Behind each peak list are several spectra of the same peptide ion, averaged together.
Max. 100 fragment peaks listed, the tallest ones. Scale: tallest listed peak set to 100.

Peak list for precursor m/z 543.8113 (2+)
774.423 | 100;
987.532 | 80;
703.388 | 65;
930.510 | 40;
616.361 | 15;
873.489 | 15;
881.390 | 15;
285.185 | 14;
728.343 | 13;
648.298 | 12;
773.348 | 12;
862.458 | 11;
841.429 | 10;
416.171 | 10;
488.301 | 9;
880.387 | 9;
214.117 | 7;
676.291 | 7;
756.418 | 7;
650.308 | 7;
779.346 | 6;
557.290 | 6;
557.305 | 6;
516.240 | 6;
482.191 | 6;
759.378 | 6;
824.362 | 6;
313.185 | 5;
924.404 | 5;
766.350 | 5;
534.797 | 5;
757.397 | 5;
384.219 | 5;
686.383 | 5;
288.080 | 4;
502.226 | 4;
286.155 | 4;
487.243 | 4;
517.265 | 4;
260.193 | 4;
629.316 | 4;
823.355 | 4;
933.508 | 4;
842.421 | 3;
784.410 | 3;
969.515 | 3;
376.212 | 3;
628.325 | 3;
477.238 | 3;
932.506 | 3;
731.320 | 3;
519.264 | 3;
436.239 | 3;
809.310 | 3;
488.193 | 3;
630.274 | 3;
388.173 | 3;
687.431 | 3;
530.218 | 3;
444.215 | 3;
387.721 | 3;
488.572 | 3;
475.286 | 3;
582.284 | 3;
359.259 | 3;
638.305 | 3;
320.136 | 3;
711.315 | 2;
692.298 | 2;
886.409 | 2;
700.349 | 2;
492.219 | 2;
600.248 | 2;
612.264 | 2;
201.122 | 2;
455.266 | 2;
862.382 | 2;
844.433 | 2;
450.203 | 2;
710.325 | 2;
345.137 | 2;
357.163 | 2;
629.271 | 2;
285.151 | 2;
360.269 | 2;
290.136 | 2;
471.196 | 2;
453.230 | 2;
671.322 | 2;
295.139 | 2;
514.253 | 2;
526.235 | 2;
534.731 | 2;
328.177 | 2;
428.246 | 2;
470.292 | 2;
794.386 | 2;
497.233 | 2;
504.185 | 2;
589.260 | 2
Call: VGGVASQEVIK
Match probability: 0.99
Mods: none | Chemical formula: C47H83N13O16 | Monoisotopic mass: 1085.6081 Da | Intensity explained: 59%
What each peak is:
260.193  y2
359.259  y3
488.301  y4
616.361  y5
703.388  y6
774.423  y7
873.489  y8
930.510  y9
987.532  y10
214.117  b3
313.185  b4
384.219  b5
728.343  b8
470.292  y4-H2O
756.418  y7-H2O
757.397  y7-NH3
428.246  y8-H2O^2
969.515  y10-H2O
582.284  b7-NH3
711.315  b8-NH3
285.185  a4
700.349  a8
534.797  p-H2O^2
285.151  int GGVA
345.137  int SQE
416.171  int ASQE

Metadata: The sample comes from Zea mays. MS/MS fragmentation: CID.